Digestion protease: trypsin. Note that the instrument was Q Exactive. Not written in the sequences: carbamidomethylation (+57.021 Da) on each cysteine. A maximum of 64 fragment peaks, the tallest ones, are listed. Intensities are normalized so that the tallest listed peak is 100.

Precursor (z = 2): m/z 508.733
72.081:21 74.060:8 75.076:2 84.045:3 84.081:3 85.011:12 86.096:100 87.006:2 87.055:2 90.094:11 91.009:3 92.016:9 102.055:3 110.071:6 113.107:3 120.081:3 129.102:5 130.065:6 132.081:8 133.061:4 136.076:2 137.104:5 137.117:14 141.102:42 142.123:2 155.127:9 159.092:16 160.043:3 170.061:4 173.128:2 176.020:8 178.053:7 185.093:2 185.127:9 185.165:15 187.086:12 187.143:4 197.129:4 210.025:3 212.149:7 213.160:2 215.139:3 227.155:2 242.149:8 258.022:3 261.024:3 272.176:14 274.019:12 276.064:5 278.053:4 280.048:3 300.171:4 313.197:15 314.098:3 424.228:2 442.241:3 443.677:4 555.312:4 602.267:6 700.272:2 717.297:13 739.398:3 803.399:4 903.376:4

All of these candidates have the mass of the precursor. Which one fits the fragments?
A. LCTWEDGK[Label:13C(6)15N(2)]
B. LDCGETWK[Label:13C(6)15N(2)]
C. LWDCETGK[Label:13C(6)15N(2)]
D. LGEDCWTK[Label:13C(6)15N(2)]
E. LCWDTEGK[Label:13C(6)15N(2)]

Candidate C, LWDCETGK[Label:13C(6)15N(2)]. Matched b and y ion counts: 3 for A, 2 for B, 8 for C, 2 for D and 4 for E.

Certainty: near certain
Annotated peaks: imm. T at 74.060; imm. E-H2O at 84.045; imm. L/I at 86.096; imm. E at 102.055; y1-H2O at 137.117; y1 at 155.127; imm. W at 159.092; y2 at 212.149; a2 at 272.176; b2 at 300.171; y3 at 313.197; y4-H2O at 424.228; y4 at 442.241; y7-NH3++ at 443.677; y5 at 602.267; y6-NH3 at 700.272; y6 at 717.297; y7 at 903.376